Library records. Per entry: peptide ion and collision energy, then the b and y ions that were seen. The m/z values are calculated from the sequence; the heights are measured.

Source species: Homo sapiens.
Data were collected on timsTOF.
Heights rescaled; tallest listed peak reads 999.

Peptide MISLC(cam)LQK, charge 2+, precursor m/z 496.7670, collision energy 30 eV
(275.171 618) y2
(388.255 175) y3
(548.286 305) y4
(661.370 557) y5
(748.402 999) y6
(861.486 473) y7

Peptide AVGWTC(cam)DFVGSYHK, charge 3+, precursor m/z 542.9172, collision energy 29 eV
(284.172 167) y2
(447.235 324) y3
(556.745 795) y9^2+
(591.289 481) y5
(607.269 424) y10^2+
(690.357 999) y6
(728.819 445) y12^2+
(790.319 131) b7
(837.425 230) y7
(952.452 455) y8
(1112.483 403) y9
(1213.531 361) y10

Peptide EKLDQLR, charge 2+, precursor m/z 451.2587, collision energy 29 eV
(258.145 138) b2
(288.203 152) y2
(371.229 138) b3
(416.262 456) y3
(486.256 167) b4
(531.289 681) y4
(614.314 17) b5
(644.373 999) y5
(727.398 32) b6
(772.468 84) y6

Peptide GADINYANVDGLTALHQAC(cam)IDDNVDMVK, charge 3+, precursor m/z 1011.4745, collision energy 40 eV
(357.177 376) b4
(471.220 460) b5
(492.249 503) y4
(591.317 496) y5
(634.283 900) b6
(705.320 446) b7
(705.360 156) y6
(772.845 482) y13^2+
(819.363 78) b8
(820.387 347) y7
(829.387 397) y14^2+
(864.906 999) y15^2+
(915.430 687) y16^2+
(918.432 567) b9
(1000.482 602) y18^2+
(1048.498 142) y9
(1057.996 354) y19^2+
(1107.530 716) y20^2+
(1164.532 425) b22^2+
(1164.552 383) y21^2+
(1200.070 673) y22^2+
(1208.529 170) y10
(1281.602 574) y23^2+
(1338.623 617) y24^2+
(1375.649 227) b14

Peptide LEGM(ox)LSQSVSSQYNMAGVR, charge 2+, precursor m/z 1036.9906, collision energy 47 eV
(331.209 999) y3
(402.246 549) y4
(447.191 440) b4
(533.286 709) y5
(560.275 440) b5
(647.307 240) b6
(647.329 380) y6
(775.365 689) b7
(810.393 290) y7
(938.451 909) y8
(961.466 90) b9
(1112.515 689) y10
(1211.584 130) y11
(1298.616 430) y12
(1513.706 490) y14

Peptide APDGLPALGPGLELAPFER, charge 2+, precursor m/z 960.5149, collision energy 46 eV
(284.124 986) b3
(454.230 986) b5
(548.283 637) y4
(735.404 637) b8
(792.425 924) b9
(861.446 787) y7
(1128.605 562) y10
(1185.626 450) y11
(1298.710 687) y12
(1301.710 999) b14

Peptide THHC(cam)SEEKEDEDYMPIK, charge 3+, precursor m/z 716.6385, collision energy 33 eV
(357.250 781) y3
(376.173 270) b3
(569.733 586) b9^2+
(634.297 526) y10^2+
(651.353 473) y5
(698.819 639) y11^2+
(749.281 999) b12^2+
(752.278 646) b6
(766.380 383) y6
(830.813 421) b13^2+
(881.321 714) b7
(886.871 616) y14^2+
(955.401 864) y15^2+
(1009.416 774) b8
(1010.450 436) y8
(1139.493 330) y9